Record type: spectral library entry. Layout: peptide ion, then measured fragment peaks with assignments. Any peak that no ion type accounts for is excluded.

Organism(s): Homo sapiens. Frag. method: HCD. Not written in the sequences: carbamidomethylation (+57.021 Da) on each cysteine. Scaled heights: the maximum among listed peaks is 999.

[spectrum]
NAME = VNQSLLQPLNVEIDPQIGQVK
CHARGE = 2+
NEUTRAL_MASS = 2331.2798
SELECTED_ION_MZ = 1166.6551
Peak m/z	abundance	label
101.072	51	imm(Q)
201.124	34	internal SL
214.119	53	b2
226.119	35	internal QP
242.150	43	internal LQ
243.109	101	internal NQ
296.198	27	internal SLL-H2O
311.172	32	internal QSL-H2O
312.131	49	internal NQS-H2O
314.208	37	internal SLL
325.188	32	internal PLN
329.183	37	internal QSL
330.141	33	internal NQS
342.178	101	b3
396.225	32	internal PQIG
411.199	51	b4-H2O
424.255	41	internal PLNV
429.210	73	b4
431.262	164	y4
442.267	32	internal QSLL
443.226	51	internal NQSL
514.299	38	a5
524.282	95	b5-H2O
525.266	39	b5-NH3
542.294	104	b5
544.346	79	y5
553.299	44	internal PLNVE
623.354	47	internal PQIGQV
637.368	46	b6-H2O
638.350	70	b6-NH3
655.378	118	b6
672.406	38	y6
765.423	28	b7-H2O
766.410	65	b7-NH3
769.457	999	y7
783.437	100	b7
884.485	162	y8
997.569	69	y9
1126.612	162	y10
1225.684	70	y11
1339.726	95	y12
1532.838	41	y14-NH3
1549.860	623	y14
1660.898	104	b15
1677.921	44	y15
1791.008	39	y16
Estimated probability: 99%

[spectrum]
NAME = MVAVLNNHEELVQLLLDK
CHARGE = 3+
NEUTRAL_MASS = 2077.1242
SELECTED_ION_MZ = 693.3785
Peak m/z	abundance	label
110.071	25	imm(H)
129.102	78	y1-H2O
130.086	54	y1-NH3
143.117	60	internal VA-CO
147.112	75	y1
171.112	51	internal VA
203.120	999	a2
228.133	36	internal LN
231.115	334	b2
244.128	34	y2-H2O
262.139	182	y2
270.180	28	internal VAV
284.195	26	internal AVL
302.152	207	b3
341.217	15	internal LVQ
355.233	28	internal QLL
375.222	170	y3
488.305	133	y4
601.391	103	y5
668.875	30	y11++
712.420	45	y6-NH3
717.388	25	y12-NH3++
725.896	32	y12++
729.449	82	y6
774.399	30	y13-NH3++
782.916	41	y13++
828.513	69	y7
830.944	30	y14-NH3++
839.460	136	y14++
880.480	27	y15-NH3++
888.992	67	y15++
916.004	60	y16-NH3++
924.511	191	y16++
941.600	41	y8
974.040	26	y17++
1070.641	92	y9
1199.687	96	y10
1336.743	38	y11
1564.838	16	y13
Estimated probability: 99%

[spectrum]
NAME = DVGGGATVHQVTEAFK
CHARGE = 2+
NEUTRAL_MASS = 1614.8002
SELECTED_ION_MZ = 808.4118
Peak m/z	abundance	label
110.072	61	imm(H)
120.081	183	imm(F)
129.102	274	y1-H2O
130.086	193	y1-NH3
147.113	409	y1
187.108	751	a2
215.103	184	b2
272.124	74	b3
294.183	398	y2
365.219	321	y3
386.167	71	b5
457.205	81	b6
480.252	77	y8++
494.259	65	y4
540.240	173	b7-H2O
558.255	82	b7
580.301	185	y10++
595.311	347	y5
639.306	70	b8-H2O
644.337	172	y12++
661.815	62	b14++
672.847	218	y13++
694.378	257	y6
701.364	999	y14++
750.893	228	y15++
794.375	235	b9
799.407	319	p-H2O++
799.892	219	p-NH3++
805.415	79	y7-NH3
822.431	333	y7
922.432	167	b10
959.497	948	y8
1021.510	245	b11
1058.565	318	y9
1159.611	298	y10
1230.634	85	y11
1287.656	67	y12
1322.625	215	b14
1401.731	294	y14
Estimated probability: 99%

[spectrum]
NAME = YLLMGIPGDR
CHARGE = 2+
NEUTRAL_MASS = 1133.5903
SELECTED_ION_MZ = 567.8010
Peak m/z	abundance	label
104.053	44	imm(M)
112.087	26	imm(R-NH3)
136.076	977	imm(Y)
143.118	56	internal GI-CO
155.082	25	internal PG
158.093	25	y1-NH3
171.113	24	internal GI
175.119	354	y1
199.180	71	internal LL-CO
217.137	127	internal LM-CO
227.176	61	internal LL
245.131	70	internal LM
249.159	999	a2
270.108	41	internal PGD
273.120	24	y2-NH3
277.154	740	b2
302.152	101	internal LMG
330.141	27	y3-NH3
347.168	22	y3
390.237	98	b3
427.193	323	y4-NH3
444.219	570	y4
557.299	79	y5
614.325	694	y6
745.365	688	y7
858.449	736	y8
971.529	59	y9
Estimated probability: 99%